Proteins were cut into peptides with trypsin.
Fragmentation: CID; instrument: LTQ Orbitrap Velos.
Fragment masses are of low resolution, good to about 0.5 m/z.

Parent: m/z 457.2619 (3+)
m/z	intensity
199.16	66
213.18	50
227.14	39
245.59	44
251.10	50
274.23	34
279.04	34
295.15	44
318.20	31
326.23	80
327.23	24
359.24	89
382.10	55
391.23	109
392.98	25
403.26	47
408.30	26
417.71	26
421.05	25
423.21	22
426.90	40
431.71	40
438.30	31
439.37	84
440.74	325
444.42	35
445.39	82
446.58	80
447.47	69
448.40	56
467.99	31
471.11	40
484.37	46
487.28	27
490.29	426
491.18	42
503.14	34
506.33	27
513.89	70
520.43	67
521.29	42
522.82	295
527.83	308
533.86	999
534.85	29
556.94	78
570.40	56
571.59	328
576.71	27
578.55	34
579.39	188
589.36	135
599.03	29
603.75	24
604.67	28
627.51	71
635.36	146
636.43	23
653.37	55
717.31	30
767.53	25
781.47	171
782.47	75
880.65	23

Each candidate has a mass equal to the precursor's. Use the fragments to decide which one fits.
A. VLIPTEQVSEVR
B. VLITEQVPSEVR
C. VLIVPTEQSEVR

VLIPTEQVSEVR, listed as A.

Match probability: 99%
Matched peaks:
274.23  y2
403.26  y3
490.29  y4
589.36  y5
717.31  y6
359.24  y6²⁺
522.82  y9²⁺
579.39  y10²⁺
213.18  b2
326.23  b3
423.21  b4
653.37  b6
781.47  b7
391.23  b7²⁺
880.65  b8
440.74  b8²⁺
635.36  b6-H2O
491.18  y4 13C
636.43  b6-H2O 13C
782.47  b7 13C